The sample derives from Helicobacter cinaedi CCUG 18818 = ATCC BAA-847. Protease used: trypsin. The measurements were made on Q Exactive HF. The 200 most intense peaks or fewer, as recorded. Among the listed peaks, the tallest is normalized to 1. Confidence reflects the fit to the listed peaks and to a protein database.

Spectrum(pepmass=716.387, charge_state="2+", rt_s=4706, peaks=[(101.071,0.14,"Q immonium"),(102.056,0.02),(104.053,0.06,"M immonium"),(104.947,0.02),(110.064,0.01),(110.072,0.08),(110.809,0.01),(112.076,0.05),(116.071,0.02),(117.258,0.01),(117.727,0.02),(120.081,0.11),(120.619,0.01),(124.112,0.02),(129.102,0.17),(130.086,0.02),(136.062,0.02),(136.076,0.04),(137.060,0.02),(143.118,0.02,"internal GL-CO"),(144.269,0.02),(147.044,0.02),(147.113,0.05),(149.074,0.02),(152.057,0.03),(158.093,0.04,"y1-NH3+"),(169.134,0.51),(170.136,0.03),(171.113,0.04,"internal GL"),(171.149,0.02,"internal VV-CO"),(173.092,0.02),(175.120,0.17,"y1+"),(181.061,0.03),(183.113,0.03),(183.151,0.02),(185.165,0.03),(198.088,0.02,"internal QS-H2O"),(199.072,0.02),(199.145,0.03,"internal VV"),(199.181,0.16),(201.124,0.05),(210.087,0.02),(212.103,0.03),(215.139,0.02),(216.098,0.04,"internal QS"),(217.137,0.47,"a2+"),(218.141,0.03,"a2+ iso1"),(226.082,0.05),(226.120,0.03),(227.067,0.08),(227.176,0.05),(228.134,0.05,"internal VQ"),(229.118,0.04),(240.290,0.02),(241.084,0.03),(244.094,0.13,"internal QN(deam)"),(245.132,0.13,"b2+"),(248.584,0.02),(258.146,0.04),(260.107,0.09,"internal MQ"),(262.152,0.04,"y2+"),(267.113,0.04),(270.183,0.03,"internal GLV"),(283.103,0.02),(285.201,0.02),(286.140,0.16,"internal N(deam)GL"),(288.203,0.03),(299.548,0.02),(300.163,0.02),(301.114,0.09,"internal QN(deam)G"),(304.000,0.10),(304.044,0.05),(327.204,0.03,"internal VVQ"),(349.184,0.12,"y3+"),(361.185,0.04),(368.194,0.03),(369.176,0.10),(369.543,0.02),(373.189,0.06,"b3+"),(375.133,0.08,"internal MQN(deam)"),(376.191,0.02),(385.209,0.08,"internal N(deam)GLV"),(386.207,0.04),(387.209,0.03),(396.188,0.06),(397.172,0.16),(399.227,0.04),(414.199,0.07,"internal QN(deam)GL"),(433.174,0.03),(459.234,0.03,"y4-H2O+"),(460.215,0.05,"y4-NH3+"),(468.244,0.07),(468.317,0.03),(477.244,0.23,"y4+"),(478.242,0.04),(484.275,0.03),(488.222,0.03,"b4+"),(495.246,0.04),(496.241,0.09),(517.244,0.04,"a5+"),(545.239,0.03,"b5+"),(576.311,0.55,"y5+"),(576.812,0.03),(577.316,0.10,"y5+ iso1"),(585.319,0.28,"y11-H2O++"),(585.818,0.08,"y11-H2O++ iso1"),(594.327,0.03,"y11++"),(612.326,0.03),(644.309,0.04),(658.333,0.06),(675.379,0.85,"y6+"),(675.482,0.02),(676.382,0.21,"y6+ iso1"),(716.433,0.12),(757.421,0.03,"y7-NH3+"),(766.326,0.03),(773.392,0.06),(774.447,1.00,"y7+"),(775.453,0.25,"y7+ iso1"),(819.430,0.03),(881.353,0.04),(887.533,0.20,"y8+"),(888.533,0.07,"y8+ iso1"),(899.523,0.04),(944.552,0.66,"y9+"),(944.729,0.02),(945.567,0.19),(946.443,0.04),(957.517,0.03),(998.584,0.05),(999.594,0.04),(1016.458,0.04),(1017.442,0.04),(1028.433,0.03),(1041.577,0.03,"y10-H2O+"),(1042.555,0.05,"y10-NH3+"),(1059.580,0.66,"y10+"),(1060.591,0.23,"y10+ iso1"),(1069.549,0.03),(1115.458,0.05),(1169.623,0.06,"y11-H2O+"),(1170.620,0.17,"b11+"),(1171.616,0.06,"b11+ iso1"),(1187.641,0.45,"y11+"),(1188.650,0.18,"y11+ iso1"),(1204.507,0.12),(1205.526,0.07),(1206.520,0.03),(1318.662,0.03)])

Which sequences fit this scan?
LMQN(deam)GLVVVQSSR
Posterior probability: 0.99
Runners-up: none close